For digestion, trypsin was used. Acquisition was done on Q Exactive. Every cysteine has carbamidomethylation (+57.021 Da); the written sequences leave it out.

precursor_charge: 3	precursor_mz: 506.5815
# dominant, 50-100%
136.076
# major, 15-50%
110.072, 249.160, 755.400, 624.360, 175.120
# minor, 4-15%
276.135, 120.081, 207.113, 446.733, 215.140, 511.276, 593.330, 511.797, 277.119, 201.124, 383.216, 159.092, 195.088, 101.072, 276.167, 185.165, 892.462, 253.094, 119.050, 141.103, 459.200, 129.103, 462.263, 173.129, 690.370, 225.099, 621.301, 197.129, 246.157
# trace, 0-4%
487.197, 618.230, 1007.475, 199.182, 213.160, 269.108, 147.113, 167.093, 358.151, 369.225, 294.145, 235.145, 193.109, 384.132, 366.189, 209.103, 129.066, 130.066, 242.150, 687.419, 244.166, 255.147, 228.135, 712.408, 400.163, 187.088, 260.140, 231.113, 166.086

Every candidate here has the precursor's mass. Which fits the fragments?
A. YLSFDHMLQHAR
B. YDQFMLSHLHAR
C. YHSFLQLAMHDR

Answer: A

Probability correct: 0.99
Ions assigned: 136.08 is imm. Y | 110.07 is imm. H | 249.16 is a2 | 755.40 is y6 | 624.36 is y5 | 175.12 is y1 | 120.08 is imm. F | 446.73 is y7^2 | 511.28 is y4 | 201.12 is LS internal | 383.22 is y3 | 101.07 is imm. Q | 892.46 is y7 | 253.09 is DH internal | 173.13 is LS-CO internal | 225.10 is DH-CO internal | 621.30 is y10^2 | 246.16 is y2 | 487.20 is SFDH internal | 1007.48 is b8 | 269.11 is HM internal | 384.13 is DHM internal | 366.19 is y3-NH3 | 209.10 is HA internal | 242.15 is LQ internal | 400.16 is FDH internal